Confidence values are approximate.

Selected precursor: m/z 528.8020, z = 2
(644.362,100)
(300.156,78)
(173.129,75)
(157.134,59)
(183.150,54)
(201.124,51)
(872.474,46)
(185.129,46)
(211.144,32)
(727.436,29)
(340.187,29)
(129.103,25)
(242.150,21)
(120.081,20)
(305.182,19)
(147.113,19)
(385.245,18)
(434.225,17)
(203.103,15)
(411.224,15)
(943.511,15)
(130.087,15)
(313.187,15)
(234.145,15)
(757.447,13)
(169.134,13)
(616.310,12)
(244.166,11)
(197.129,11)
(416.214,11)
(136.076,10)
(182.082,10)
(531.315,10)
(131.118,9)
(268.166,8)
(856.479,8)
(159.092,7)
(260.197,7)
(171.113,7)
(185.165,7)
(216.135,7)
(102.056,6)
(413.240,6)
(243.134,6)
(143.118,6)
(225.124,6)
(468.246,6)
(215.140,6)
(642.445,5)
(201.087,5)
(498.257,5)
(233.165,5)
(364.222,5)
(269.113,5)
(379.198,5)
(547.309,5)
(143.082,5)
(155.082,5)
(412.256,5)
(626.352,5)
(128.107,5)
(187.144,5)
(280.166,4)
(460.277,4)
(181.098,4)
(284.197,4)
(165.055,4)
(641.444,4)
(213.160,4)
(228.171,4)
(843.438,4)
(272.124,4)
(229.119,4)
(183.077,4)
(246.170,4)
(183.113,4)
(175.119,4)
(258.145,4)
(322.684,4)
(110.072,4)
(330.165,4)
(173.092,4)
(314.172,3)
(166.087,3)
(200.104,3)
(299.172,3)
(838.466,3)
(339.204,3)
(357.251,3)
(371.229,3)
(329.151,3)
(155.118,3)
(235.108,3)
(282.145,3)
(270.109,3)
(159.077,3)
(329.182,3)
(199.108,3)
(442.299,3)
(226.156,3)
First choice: LADIPIEASK
Reliability: firm
Could also be: -
Molecular formula: C47H81N11O16 | Calculated mass: 1055.5863 Da | Precursor mass error: +3.0 ppm | Matched intensity: 47% | Backbone bonds with an ion: 9 of 9 | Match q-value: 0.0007 | Measured neutral mass: 1055.589 Da | Residues the ladder does not order: none
Identified fragments:
y6 644.362
b3 300.156
a2 157.134
y8 872.474
b2 185.129
PIE internal 340.187
y1-H2O 129.103
y3 305.182
y1 147.113
a4 385.245
y4 434.225
PIEA internal 411.224
y9 943.511
y1-NH3 130.087
y2 234.145
y7 757.447
y4-H2O 416.214
y2-H2O 216.135
E immonium 102.056
b4 413.240
PIEAS internal 498.257
y5 547.309
y6-H2O 626.352
y6++ 322.684
y6-NH3++ 314.172
b3-H2O 282.145

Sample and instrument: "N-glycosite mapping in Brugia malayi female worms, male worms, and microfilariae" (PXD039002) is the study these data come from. The sample comes from Brugia malayi. Conditions of this sample: material: microfilariae; time: microfilariae; treatment: PNGase F deglycosylation in 18O water; extract: total tryptic peptides (no enrichment). Enzyme used for proteolysis: trypsin. Acquisition: HCD on Q Exactive.